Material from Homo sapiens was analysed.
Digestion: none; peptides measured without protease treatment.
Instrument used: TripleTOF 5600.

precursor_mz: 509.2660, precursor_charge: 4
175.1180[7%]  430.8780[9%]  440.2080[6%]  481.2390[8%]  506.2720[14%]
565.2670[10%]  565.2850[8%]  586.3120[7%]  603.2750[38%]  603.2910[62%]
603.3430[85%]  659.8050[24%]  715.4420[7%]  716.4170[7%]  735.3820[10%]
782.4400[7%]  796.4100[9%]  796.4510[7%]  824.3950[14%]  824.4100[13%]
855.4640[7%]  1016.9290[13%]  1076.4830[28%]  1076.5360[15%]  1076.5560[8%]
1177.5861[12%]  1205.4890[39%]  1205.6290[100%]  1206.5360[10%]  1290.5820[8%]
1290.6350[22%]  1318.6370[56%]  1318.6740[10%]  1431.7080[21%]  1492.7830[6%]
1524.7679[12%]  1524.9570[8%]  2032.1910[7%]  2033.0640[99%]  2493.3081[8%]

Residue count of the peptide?
A total of 18 residues.

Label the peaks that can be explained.
175.1180 -> y1 +R, 506.2720 -> y4 +MSI, 603.3430 -> y5 +P, 716.4170 -> y6 +I, 735.3820 -> y13^2, 565.2850 -> b5, 824.3950 -> b8 +STA, 481.2390 -> b9^2 +H, 1076.4830 -> b10 +D, 1205.4890 -> b11 +E, 603.2750 -> b11^2, 1318.6370 -> b12 +I, 659.8050 -> b12^2, 440.2080 -> b12^3, 1431.7080 -> b13 +I, 586.3120 -> y5-NH3, 796.4100 -> a8, 1290.6350 -> a12

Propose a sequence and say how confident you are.
1) DRVGHSTAHDEIIPMSIR: 99%

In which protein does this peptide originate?
Malectin (MLEC, Q14165), residues 157 to 174.

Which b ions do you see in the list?
b5, b8, b9, b10, b11, b12 and b13.